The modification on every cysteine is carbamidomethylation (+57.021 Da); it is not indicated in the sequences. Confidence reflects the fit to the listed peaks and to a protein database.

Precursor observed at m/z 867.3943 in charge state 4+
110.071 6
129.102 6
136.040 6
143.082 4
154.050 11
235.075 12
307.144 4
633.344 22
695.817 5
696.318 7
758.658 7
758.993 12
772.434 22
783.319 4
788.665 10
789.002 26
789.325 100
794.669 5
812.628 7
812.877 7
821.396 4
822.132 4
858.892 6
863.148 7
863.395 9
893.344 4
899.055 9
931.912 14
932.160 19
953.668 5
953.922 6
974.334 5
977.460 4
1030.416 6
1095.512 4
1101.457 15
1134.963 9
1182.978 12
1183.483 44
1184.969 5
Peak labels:
y8: 772.43
y12++: 633.34
b22++: 1101.46
b26+++: 899.06
precursor-NH3++++: 863.15
immonium H: 110.07
precursor-NH3++++ isotope: 863.40
Proposed sequence: YGPGYHDTDYGHGHGVGGTTGDPMHKPATAGTRV
How sure: 60%
Observed mass: 3465.548 Da

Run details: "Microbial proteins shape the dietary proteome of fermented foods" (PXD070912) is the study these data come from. Recorded for this sample: material: tempeh; extract: SDS lysate, S-Trap tryptic peptides. For digestion, trypsin was used. Setup: Orbitrap Exploris 480, HCD.